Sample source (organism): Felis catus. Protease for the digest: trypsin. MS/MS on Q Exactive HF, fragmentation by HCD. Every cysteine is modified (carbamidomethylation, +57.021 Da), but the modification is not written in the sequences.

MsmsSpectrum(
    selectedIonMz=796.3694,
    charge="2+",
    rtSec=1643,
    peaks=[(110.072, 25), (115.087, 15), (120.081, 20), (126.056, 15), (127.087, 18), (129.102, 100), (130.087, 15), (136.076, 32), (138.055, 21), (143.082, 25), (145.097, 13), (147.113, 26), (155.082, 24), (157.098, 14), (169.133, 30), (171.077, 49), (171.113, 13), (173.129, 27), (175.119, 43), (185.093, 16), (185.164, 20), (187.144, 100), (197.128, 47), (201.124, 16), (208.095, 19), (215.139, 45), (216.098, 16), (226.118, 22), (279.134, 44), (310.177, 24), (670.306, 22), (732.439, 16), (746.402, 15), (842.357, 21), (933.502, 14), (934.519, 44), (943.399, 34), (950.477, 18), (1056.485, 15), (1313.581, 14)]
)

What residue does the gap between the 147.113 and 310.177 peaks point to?
For a gap of 163.064, the match is tyrosine (Y), with residue mass 163.063.

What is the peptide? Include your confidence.
TLSSM[+15.9949]ITGDTSGDYK
Match confidence: 99%

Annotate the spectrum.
{"147.11": "y1", "310.18": "y2", "670.31": "y6", "842.36": "y8", "943.40": "y9", "1056.49": "y10", "215.14": "b2", "129.10": "y1-18", "130.09": "y1-17", "1313.58": "y13-64", "197.13": "b2-18", "187.14": "a2", "136.08": "immonium Y"}

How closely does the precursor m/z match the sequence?
Error in ppm: +10.0 (calculated m/z 796.3614).

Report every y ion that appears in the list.
y1, y2, y6, y8, y9 and y10.

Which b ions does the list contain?
b2.

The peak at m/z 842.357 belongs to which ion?
For m/z 842.357, the assignment is y8: the last 8 residues (GDTSGDYK), charge 1+.